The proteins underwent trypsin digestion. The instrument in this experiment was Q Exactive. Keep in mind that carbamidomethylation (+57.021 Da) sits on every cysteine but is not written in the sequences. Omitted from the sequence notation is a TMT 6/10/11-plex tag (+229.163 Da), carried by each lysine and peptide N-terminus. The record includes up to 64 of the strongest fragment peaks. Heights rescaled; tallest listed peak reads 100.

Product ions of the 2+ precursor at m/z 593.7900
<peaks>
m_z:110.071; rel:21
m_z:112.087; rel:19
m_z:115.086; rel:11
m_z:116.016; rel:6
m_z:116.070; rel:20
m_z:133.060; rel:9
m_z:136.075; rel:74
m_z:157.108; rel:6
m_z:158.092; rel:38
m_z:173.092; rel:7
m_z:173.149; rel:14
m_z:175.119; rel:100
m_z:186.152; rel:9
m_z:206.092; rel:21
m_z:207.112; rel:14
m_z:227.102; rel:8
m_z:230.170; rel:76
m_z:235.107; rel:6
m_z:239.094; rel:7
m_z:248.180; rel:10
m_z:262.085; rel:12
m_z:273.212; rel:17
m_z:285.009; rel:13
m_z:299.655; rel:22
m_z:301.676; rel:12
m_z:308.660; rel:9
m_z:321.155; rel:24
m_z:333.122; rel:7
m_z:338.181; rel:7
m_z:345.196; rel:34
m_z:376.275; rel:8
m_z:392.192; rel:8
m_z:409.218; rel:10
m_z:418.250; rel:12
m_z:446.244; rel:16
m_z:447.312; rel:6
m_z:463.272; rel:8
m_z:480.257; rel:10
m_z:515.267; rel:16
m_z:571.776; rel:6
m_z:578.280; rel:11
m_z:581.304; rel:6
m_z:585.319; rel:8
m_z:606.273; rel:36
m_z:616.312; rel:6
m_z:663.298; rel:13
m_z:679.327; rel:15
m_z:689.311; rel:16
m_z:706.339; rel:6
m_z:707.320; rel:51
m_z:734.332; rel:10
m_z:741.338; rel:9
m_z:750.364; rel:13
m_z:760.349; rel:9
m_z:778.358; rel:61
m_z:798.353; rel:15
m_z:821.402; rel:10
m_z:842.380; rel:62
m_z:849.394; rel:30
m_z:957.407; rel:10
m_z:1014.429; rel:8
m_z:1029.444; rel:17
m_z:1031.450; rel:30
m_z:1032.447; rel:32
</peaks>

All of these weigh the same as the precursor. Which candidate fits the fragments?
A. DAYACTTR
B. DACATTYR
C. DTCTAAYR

C, DTCTAAYR.

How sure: 0.99
Identified fragments: {"y1": 175.12, "whole tag": 230.17, "immonium Y": 136.08, "y7": 842.38, "b5": 778.36, "b4": 707.32, "y1-NH3": 158.09, "b3": 606.27, "b1": 345.20, "b6": 849.39, "y2-NH3": 321.16, "immonium R-NH3": 112.09, "b4-H2O": 689.31, "b2": 446.24, "a4": 679.33, "internal AY-CO": 207.11, "a5": 750.36, "a2": 418.25, "internal TC": 262.09, "a3": 578.28, "y4": 480.26, "a6": 821.40, "y3": 409.22, "y6": 741.34, "b5-H2O": 760.35, "y3-NH3": 392.19, "internal CTA": 333.12, "y2": 338.18, "internal TA": 173.09, "y1-H2O": 157.11, "y5": 581.30, "internal AY": 235.11}